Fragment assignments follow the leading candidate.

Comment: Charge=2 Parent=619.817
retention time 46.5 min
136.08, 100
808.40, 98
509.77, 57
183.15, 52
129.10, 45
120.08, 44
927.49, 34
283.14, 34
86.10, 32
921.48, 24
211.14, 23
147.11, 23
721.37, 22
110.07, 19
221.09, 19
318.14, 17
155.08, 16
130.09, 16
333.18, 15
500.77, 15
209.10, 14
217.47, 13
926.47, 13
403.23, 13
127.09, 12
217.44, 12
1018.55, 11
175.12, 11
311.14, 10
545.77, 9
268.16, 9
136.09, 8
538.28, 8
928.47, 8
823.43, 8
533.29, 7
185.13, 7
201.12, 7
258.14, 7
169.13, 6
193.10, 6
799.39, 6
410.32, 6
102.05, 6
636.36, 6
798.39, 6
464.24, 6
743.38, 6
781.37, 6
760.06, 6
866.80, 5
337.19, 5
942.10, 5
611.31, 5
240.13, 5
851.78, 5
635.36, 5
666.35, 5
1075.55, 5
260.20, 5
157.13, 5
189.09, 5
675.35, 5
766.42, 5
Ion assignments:
147.11  y1 +K
333.18  y3 +GE
533.29  y5 +SL
721.37  y7 +TS
808.40  y8 +S
921.48  y9 +L
1018.55  y10 +P
509.77  y10^2
1075.55  y11 +G
538.28  y11^2
221.09  b2 +YG
318.14  b3 +P
129.10  y1-H2O
130.09  y1-NH3
258.14  y2-H2O
500.77  y10-H2O^2
193.10  a2
611.31  precursor-NH3^2
127.09  int GP-CO
155.08  int GP
183.15  int PL-CO
189.09  int ST
201.12  int LS
211.14  int PL
268.16  int GPL
86.10  L/I immonium
102.05  E immonium
136.08  Y immonium
Best hit: YGPLSTSSLGEK
Confidence in the match: 0.99
Modifications: none
Formula: C54H87N13O20
Monoisotopic mass: 1237.6190 Da
Bonds covered: 8 of 11
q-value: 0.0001
From protein: Protein bicaudal C homolog 1 (Bicc1, Q99MQ1)
Taxon: Mus musculus

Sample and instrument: The sample analysed here came from Mus musculus. Sample conditions: strain: NRAS-mutated mouse melanoma cells; material: cultured melanoma cells; medium: HAM F-12 with 10% fetal bovine serum; extract: anti-ARAF immunoprecipitation, on-bead tryptic digest. enzyme=trypsin. The instrument was Q Exactive HF-X, and the fragmentation method was HCD.